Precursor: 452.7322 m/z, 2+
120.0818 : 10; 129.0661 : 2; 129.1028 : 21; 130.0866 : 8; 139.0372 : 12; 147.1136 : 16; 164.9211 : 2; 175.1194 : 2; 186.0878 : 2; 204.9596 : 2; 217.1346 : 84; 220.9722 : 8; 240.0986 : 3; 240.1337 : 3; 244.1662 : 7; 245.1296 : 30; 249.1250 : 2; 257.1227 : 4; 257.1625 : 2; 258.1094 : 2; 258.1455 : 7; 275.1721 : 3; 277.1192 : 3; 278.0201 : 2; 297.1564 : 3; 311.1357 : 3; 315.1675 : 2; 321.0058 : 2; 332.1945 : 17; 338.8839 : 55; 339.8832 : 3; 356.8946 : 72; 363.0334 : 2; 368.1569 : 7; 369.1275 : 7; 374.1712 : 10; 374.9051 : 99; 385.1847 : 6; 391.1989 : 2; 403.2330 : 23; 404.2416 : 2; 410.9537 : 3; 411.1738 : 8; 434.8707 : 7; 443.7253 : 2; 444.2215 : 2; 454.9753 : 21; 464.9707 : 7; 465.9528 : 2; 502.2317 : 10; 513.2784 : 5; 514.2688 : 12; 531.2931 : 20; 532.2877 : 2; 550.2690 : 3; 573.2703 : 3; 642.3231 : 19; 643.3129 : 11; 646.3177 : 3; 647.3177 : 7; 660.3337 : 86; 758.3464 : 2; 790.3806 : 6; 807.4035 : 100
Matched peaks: 807.4035 = y7 | 660.3337 = y6 | 217.1346 = a2 | 245.1296 = b2 | 403.2330 = y4 | 129.1028 = y1-H2O | 531.2931 = y5 | 642.3231 = y6-H2O | 332.1945 = y3 | 147.1136 = y1 | 514.2688 = y5-NH3 | 643.3129 = y6-NH3 | 502.2317 = b4 | 374.1712 = b3 | 120.0818 = imm(F) | 130.0866 = y1-NH3 | 258.1455 = y2-NH3 | 385.1847 = internal QAGQ | 790.3806 = y7-NH3 | 275.1721 = y2 | 277.1192 = internal FE | 573.2703 = b5 | 240.0986 = internal EQ-H2O | 758.3464 = b7 | 258.1094 = internal EQ | 186.0878 = internal GQ | 249.1250 = internal FE-CO | 257.1625 = y2-H2O | 129.0661 = internal AG | 444.2215 = parent-NH3++ | 315.1675 = y3-NH3 | 443.7253 = parent-H2O++
Call: PFEQAGQK (confidence 0.99)
Mods: none
Precursor error: +5.3 ppm
Explained intensity: 59%
From protein: Epidermal growth factor receptor kinase substrate 8-like protein 2 (EPS8L2, Q9H6S3)
Position in protein: 557-564
Observed mass: 903.450 Da

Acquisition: Species of origin: Homo sapiens. Fragment ions were generated by HCD.